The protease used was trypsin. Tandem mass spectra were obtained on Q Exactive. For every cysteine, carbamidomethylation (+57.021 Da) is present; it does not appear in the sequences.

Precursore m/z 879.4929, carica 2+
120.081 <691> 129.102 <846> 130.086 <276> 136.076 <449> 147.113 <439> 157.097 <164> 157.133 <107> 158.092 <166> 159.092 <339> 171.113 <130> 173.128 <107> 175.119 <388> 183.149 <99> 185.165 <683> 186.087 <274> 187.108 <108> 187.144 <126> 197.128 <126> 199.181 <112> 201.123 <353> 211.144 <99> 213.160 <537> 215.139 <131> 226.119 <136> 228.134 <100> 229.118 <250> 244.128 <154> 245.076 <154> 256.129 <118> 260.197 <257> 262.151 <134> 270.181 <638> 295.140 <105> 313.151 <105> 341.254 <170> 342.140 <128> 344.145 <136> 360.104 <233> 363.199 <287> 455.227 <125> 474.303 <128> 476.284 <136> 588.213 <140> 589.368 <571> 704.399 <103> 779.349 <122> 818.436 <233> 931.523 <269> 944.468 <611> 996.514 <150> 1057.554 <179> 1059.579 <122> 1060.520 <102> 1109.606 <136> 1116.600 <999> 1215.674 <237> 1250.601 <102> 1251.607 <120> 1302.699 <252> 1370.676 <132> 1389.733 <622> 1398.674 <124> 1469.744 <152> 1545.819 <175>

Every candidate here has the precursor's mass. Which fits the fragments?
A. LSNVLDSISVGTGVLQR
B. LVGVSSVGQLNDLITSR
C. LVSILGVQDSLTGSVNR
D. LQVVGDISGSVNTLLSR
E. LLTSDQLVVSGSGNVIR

B fits best. b and y ions matched to peaks: 2 for A, 16 for B, 3 for C, 3 for D and 1 for E.

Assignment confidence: 0.99
Annotated peaks: internal VG-CO at 129.102, internal VG at 157.097, y1-NH3 at 158.092, y1 at 175.119, a2 at 185.165, internal GQ at 186.087, internal VS at 187.108, internal IT-CO at 187.144, internal IT-H2O at 197.128, internal DL-CO at 201.123, b2 at 213.160, internal IT at 215.139, internal GVS-H2O at 226.119, internal LN at 228.134, internal DL at 229.118, internal GVS at 244.128, y2 at 262.151, b3 at 270.181, y3 at 363.199, y4 at 476.284, y5 at 589.368, y6 at 704.399, y7 at 818.436, y8 at 931.523, y9 at 1059.579, y10 at 1116.600, y11 at 1215.674, y12 at 1302.699, y13 at 1389.733, y15 at 1545.819